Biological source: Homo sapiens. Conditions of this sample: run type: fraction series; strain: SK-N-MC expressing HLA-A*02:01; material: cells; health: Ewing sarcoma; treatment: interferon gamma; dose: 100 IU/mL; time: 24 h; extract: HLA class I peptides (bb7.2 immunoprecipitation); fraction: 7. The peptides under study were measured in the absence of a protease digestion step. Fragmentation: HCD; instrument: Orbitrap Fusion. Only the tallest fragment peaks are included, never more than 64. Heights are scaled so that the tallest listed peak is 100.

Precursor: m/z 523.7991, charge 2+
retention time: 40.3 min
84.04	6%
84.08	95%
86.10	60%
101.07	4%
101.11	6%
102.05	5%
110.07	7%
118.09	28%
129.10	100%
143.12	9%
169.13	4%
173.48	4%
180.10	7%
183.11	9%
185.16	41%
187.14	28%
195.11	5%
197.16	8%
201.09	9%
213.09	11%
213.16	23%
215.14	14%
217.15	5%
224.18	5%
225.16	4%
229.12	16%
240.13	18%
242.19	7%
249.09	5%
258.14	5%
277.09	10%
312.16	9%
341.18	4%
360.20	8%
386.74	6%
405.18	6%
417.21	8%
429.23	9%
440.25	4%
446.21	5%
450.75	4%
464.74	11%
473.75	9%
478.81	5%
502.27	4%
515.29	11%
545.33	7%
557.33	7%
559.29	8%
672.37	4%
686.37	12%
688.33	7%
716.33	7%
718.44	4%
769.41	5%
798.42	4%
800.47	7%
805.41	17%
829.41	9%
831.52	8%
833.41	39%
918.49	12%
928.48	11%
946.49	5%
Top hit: KLMEKGIEV, 99%
Modified residues: none; Monoisotopic mass: 1045.5842 Da; Mass error: -0.5 ppm; Explained intensity: 36%; Cleavages seen: 5 of 8; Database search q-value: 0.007; Protein: Glutathione S-transferase C-terminal domain-containing protein (GSTCD, Q8NEC7); Organism: Homo sapiens
Peak labels:
- imm. E-H2O, 84.04
- imm. K-NH3, 84.08
- imm. L/I, 86.10
- a1, 101.11
- imm. E, 102.05
- y1, 118.09
- b2-H2O, 224.18
- b2-NH3, 225.16
- y2-H2O, 229.12
- b2, 242.19
- internal-MEKG, 446.21
- y8-H2O^2+, 450.75
- b4, 502.27
- p-NH3^2+, 515.29
- y5, 545.33
- b7, 800.47
- y7, 805.41
- y8, 918.49